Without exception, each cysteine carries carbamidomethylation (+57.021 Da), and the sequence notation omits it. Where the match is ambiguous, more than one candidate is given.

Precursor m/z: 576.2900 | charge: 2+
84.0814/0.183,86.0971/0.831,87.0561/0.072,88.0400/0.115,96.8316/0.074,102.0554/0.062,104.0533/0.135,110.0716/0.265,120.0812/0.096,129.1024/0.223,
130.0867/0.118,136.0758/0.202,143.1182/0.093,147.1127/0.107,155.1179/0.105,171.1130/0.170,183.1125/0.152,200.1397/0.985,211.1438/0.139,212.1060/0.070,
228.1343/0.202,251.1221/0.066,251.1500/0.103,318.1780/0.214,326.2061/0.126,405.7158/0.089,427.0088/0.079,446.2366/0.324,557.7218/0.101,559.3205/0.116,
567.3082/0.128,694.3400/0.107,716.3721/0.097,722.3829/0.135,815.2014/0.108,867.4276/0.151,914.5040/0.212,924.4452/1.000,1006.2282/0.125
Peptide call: NISDYLGANGK - 99%
Modified residues: none
Molecular formula: C49H78N14O18
Bonds covered: 6 of 10
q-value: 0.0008
Measured neutral mass: 1150.565 Da
Labelled peaks:
84.0814  imm. K-NH3
86.0971  imm. L/I
87.0561  a1
88.0400  imm. D
129.1024  y1-H2O
130.0867  y1-NH3
136.0758  imm. Y
143.1182  internal-LG-CO
147.1127  y1
171.1130  internal-LG
200.1397  a2
228.1343  b2
318.1780  y3
446.2366  y5
559.3205  y6
722.3829  y7
924.4452  y9

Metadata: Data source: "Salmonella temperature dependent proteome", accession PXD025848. Species: Salmonella enterica subsp. enterica serovar Typhimurium str. 14028S. Sample details: strain: 14028s (NCTC 12023); genotype: wild type; material: whole cell lysate; treatment: growth temperature 20 °C; medium: LB medium. Proteolysis: trypsin. These spectra were measured on Q Exactive.